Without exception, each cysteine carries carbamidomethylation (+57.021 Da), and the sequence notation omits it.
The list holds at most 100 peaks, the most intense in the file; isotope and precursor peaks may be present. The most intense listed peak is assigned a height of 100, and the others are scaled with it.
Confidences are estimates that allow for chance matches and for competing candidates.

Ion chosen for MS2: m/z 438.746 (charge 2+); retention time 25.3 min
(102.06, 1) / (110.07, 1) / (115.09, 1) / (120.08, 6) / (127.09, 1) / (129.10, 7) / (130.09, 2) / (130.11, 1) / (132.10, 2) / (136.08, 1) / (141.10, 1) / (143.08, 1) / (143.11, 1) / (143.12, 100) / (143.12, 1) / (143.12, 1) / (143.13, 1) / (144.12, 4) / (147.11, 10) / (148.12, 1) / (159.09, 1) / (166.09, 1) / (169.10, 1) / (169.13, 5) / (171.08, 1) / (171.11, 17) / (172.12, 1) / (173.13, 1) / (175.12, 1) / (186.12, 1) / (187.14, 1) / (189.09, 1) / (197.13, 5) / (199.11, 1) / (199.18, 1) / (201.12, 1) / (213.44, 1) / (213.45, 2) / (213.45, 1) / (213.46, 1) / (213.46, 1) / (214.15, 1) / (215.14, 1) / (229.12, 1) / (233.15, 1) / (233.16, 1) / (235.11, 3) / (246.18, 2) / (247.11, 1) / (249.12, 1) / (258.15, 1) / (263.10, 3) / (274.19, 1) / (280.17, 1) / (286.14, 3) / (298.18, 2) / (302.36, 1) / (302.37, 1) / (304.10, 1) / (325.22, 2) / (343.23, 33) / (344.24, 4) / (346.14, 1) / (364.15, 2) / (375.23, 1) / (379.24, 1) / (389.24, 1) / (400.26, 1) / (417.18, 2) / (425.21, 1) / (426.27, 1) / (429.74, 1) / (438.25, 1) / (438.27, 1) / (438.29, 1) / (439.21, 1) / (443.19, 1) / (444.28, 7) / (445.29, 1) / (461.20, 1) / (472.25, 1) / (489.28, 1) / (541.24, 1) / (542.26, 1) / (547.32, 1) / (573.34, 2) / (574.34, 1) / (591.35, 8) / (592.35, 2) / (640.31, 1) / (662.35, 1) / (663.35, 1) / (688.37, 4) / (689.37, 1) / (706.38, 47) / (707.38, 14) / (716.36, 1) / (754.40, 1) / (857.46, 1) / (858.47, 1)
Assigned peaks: 147.11 is y1 +K, 246.18 is y2 +V, 343.23 is y3 +P, 444.28 is y4 +T, 591.35 is y5 +F, 706.38 is y6 +D, 171.11 is b2 +GI, 286.14 is b3 +D, 129.10 is y1-H2O, 130.09 is y1-NH3, 325.22 is y3-H2O, 426.27 is y4-H2O, 573.34 is y5-H2O, 688.37 is y6-H2O, 143.12 is a2, 258.15 is a3, 429.74 is precursor-H2O(2+), 169.13 is int(PV-CO), 197.13 is int(PV), 199.11 is int(TP), 201.12 is int(ID-CO), 229.12 is int(ID), 235.11 is int(DF-CO), 249.12 is int(FT), 263.10 is int(DF), 280.17 is int(TPV-H2O), 298.18 is int(TPV), 346.14 is int(DFT-H2O), 364.15 is int(DFT), 461.20 is int(DFTP), 120.08 is imm(F), 130.11 is y1-H2O 13C, 148.12 is y1 13C, 172.12 is b2 13C, 344.24 is y3 13C, 445.29 is y4 13C, 574.34 is y5-H2O 13C, 592.35 is y5 13C, 689.37 is y6-H2O 13C, 707.38 is y6 13C
Shortlist:
* GIDFTPVK, firm, 99%
Modifications: none | Measured neutral mass: 875.477 Da

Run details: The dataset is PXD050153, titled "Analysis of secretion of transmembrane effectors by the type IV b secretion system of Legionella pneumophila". Source species: Legionella pneumophila. Sucrose gradient membrane fractionation into 12 fractions, optional 8 M urea extraction, SDS-PAGE, in-gel trypsin/chymotrypsin digestion; Easy-nLC 1200 reversed phase 57 or 87 min gradient, Q Exactive HF data-dependent HCD. The sample was digested using trypsin. Dissociation method: HCD.